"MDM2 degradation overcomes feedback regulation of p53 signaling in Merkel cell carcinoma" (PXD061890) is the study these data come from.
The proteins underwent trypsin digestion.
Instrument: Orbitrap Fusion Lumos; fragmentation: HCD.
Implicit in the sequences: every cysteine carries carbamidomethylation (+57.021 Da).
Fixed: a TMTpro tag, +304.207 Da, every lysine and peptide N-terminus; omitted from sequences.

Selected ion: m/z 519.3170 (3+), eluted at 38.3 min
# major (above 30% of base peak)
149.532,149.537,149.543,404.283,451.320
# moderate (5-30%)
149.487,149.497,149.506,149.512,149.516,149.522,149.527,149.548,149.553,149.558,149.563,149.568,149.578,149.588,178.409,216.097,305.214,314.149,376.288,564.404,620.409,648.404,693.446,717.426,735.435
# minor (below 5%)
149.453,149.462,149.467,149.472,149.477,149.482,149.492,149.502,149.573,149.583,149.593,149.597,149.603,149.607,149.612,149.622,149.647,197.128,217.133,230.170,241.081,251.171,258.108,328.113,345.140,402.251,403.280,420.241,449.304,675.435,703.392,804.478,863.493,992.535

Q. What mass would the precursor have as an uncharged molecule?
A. A neutral mass of 1554.929 Da follows from (m/z − 1.00728) × 3.

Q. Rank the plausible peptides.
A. VPFSQEIK, 99%

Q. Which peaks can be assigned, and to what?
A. {"451.320": "y1+", "564.404": "y2+", "693.446": "y3+", "404.283": "b1+", "648.404": "b3+", "735.435": "b4+", "863.493": "b5+", "992.535": "b6+", "675.435": "y3-H2O+", "804.478": "y4-NH3+", "402.251": "y4-H2O++", "717.426": "b4-H2O+", "376.288": "a1+", "620.409": "a3+", "216.097": "int SQ", "258.108": "int QE", "345.140": "int SQE", "305.214": "intact tag"}